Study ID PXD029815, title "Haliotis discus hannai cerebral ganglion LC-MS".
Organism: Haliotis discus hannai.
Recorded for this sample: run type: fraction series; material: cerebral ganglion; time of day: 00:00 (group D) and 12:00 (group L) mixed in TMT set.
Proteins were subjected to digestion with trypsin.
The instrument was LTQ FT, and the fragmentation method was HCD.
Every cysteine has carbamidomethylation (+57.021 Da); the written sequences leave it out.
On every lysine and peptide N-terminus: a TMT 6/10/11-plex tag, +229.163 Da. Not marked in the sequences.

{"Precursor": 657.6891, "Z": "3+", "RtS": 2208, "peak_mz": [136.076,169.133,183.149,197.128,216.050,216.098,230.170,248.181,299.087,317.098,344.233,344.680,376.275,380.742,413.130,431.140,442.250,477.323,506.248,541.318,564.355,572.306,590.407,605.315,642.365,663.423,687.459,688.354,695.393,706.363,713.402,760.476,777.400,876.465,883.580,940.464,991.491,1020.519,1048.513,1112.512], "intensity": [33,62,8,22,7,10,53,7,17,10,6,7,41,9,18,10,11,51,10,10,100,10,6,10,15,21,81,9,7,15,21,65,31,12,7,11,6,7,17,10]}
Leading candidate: M[Oxidation]EVTAYN[Deamidated]GVPVSTK
Conf.: 0.95
Other candidates: none in contention
Molecular formula: C81[13C]8H145N17[15N]2O28S; Calculated monoisotopic mass: 1970.0436 Da; Matched intensity: 75%; Bond coverage: 11 of 13; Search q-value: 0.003; Precursor neutral mass: 1970.045 Da; Order not fixed by the main ion series: M1-E2, N7-G8
What each peak is:
376.275 → y1
477.323 → y2
564.355 → y3
663.423 → y4
760.476 → y5
380.742 → y5++
506.248 → b2
605.315 → b3
706.363 → b4
777.400 → b5
940.464 → b6
1112.512 → b8
442.250 → b2-CH4SO
541.318 → b3-CH4SO
642.365 → b4-CH4SO
688.354 → b4-H2O
713.402 → b5-CH4SO
876.465 → b6-CH4SO
991.491 → b7-CH4SO
1048.513 → b8-CH4SO
169.133 → int. VP-CO
197.128 → int. VP
136.076 → imm. Y
230.170 → intact tag